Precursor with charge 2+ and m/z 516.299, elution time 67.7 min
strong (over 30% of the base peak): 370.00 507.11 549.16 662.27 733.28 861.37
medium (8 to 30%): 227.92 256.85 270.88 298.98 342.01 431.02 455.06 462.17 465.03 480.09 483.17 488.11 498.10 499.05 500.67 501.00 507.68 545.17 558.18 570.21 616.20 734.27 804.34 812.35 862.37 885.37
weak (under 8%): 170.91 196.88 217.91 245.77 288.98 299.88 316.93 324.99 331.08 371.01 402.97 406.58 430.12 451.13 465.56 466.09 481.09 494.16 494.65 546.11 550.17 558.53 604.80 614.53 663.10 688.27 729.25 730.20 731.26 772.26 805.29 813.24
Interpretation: GIGAAISMALK, probability 0.99
Mods: none | Molecular formula: C45H82N12O13S | Calculated mass: 1030.5845 Da | Intensity explained: 60% | Observed mass: 1030.583 Da
Assigned peaks: 170.91 -> b2+ | 227.92 -> b3+ | 298.98 -> b4+ | 331.08 -> y3+ | 370.00 -> b5+ | 371.01 -> b5+ iso1 | 462.17 -> y4+ | 483.17 -> b6+ | 507.11 -> p-H2O++ | 549.16 -> y5+ | 550.17 -> y5+ iso1 | 570.21 -> b7+ | 662.27 -> y6+ | 663.10 -> y6+ iso1 | 733.28 -> y7+ | 734.27 -> y7+ iso1 | 772.26 -> b9+ | 804.34 -> y8+ | 805.29 -> y8+ iso1 | 861.37 -> y9+ | 862.37 -> y9+ iso1 | 885.37 -> b10+

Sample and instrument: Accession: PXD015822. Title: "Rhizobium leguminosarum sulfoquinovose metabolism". This one is from Rhizobium cf. leguminosarum. The protease here was trypsin. These are CID spectra acquired on LTQ Orbitrap Elite. Fragment masses are of low resolution, good to about 0.5 m/z.